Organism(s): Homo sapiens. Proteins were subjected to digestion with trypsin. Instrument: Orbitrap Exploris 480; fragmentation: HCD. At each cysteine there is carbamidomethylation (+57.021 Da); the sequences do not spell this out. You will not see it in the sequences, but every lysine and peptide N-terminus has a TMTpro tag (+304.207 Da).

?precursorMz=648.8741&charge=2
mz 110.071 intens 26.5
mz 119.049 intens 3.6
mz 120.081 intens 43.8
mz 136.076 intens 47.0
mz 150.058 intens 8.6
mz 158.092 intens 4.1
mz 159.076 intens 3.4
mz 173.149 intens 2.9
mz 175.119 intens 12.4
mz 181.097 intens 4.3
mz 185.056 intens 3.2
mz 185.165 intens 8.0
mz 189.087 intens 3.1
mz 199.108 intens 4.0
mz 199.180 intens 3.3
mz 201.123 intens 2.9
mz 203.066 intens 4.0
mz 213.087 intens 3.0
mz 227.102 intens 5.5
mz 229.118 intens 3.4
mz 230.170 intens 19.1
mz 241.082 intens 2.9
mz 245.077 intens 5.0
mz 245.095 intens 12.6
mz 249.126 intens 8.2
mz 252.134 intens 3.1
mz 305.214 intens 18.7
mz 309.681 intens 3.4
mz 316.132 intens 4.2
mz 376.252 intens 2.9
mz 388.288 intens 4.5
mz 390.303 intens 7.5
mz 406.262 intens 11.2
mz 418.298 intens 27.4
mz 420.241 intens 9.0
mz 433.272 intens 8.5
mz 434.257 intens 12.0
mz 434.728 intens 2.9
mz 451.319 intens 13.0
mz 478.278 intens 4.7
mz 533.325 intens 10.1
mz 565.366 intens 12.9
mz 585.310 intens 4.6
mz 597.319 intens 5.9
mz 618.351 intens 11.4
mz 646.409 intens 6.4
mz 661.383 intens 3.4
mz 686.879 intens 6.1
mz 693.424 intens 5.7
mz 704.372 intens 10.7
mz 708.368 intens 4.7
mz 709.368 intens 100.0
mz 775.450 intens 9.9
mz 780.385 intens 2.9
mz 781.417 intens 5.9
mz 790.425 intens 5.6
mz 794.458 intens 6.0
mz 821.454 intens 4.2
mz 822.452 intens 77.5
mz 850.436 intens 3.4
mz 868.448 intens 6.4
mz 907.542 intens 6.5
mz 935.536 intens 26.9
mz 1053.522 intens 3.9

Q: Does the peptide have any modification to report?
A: None to report.

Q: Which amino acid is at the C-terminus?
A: M (methionine).

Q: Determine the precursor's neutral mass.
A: The m/z less the proton mass (1.00728), all multiplied by 2, is 1295.734 Da.

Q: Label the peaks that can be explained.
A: 150.058 [y1]; 249.126 [y2]; 406.262 [b1]; 709.368 [b4]; 822.452 [b5]; 935.536 [b6]; 794.458 [a5]; 907.542 [a6]; 305.214 [cleaved tag]

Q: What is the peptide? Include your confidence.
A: TTSDLLLVM
Match confidence: secure, 99%

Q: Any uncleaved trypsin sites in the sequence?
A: No.

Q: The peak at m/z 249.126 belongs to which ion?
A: mz=249.126; ion=y2; description=the last 2 residues (VM), charge 1+

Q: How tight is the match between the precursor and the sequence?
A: Computed m/z 648.8738, giving +0.4 ppm error.